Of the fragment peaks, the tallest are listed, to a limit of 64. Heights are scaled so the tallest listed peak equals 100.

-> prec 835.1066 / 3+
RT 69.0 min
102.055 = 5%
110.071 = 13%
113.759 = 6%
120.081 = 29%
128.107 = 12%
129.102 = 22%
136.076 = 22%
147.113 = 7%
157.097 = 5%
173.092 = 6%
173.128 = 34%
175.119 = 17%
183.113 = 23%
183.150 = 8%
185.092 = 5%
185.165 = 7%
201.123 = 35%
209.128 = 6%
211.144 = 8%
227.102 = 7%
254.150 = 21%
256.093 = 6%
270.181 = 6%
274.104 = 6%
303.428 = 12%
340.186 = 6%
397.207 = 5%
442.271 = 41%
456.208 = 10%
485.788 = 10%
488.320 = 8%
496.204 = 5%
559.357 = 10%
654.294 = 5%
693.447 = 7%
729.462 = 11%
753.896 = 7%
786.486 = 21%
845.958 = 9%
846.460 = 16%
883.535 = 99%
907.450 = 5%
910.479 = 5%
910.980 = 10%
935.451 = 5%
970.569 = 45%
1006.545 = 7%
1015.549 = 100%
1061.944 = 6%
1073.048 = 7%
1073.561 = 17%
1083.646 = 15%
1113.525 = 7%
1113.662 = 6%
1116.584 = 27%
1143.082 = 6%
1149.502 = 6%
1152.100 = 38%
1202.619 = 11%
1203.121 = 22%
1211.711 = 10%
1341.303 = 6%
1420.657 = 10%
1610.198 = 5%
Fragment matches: 102.055 (immonium E) | 157.097 (int SP-CO) | 173.092 (int TA) | 173.128 (a2) | 175.119 (y1) | 183.113 (b2-H2O) | 183.150 (int PL-CO) | 185.092 (int SP) | 201.123 (b2) | 211.144 (int PL) | 254.150 (b3-H2O) | 256.093 (int ASD-H2O) | 274.104 (int ASD) | 340.186 (int PLE) | 442.271 (y9++) | 456.208 (b5-H2O) | 485.788 (y10++) | 488.320 (y4) | 559.357 (y5) | 729.462 (y7) | 753.896 (y16++) | 786.486 (y8) | 845.958 (y18++) | 846.460 (y18++ isotope) | 883.535 (y9) | 910.479 (y19++) | 910.980 (y19++ isotope) | 970.569 (y10) | 1006.545 (y21-H2O++) | 1015.549 (y21++) | 1083.646 (y11) | 1116.584 (y23++) | 1143.082 (y24-H2O++) | 1152.100 (y24++) | 1202.619 (y25++) | 1203.121 (y25++ isotope) | 1211.711 (y13) | 1420.657 (b15)
Possible sequences: {"VTASDPLEALGSEGALSPGGLASLLR with a sodium ion in place of a proton (+21.982 Da) (unlocalised)": 0.90}
Measured neutral mass: 2502.298 Da

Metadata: Protein digestion was performed with trypsin. Acquisition was done on Q Exactive HF-X.